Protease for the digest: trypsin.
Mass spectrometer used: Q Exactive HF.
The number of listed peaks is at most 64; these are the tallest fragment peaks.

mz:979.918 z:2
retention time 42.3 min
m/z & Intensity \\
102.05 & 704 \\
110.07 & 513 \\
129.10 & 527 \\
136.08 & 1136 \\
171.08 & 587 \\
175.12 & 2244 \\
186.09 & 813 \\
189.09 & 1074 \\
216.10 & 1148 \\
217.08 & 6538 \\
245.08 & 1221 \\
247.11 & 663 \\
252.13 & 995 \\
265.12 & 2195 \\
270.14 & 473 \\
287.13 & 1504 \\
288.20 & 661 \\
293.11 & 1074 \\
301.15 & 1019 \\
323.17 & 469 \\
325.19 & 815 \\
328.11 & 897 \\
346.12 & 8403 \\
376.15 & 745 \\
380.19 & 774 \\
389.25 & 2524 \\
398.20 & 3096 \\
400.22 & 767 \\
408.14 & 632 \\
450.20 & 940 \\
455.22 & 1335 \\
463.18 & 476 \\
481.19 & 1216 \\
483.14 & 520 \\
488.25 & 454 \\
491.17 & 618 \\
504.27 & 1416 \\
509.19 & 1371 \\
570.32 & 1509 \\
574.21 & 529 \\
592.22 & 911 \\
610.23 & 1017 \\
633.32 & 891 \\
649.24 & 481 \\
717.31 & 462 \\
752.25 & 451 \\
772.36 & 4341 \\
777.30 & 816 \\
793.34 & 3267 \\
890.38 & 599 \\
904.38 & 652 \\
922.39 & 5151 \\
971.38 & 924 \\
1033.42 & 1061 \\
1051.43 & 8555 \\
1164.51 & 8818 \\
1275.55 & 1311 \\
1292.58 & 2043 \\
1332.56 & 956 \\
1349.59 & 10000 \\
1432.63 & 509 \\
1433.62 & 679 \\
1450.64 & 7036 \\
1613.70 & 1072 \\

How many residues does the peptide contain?
Its length is 16 residues.

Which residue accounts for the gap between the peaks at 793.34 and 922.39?
It works out to 129.05, which fits glutamine (Q) with deamidation (residue mass 129.04).

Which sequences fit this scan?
{"TDEYTGQLEQ[+0.9840]C[+57.0215]EDTIR": "very strong, 99%"}

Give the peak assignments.
102.05 imm E, 136.08 imm Y, 175.12 y1, 186.09 internal GQ, 189.09 a2, 217.08 b2, 245.08 internal DE, 247.11 internal YT-H2O, 265.12 internal YT, 287.13 internal TGQ, 288.20 y2, 293.11 internal EY, 328.11 b3-H2O, 346.12 b3, 389.25 y3, 400.22 internal TGQL, 408.14 internal DEY, 450.20 internal YTGQ, 481.19 a4, 491.17 b4-H2O, 504.27 y4, 509.19 b4, 592.22 b5-H2O, 610.23 b5, 633.32 y5, 649.24 b6-H2O, 717.31 y12-NH3++, 777.30 b7-H2O, 793.34 y6, 890.38 b8-H2O, 904.38 y7-H2O, 922.39 y7, 1033.42 y8-H2O, 1051.43 y8, 1164.51 y9, 1275.55 y10-NH3, 1292.58 y10, 1332.56 y11-NH3, 1349.59 y11, 1432.63 y12-H2O, 1433.62 y12-NH3, 1450.64 y12, 1613.70 y13

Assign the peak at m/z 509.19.
m/z 509.19, ion b4, the first 4 residues (TDEY), charge 1+.

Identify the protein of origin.
Centrosome-associated protein CEP250-like (LOC116292767, A0A6P8HHX7, Actinia tenebrosa), residues 827 to 842.

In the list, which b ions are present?
b2, b3, b4 and b5.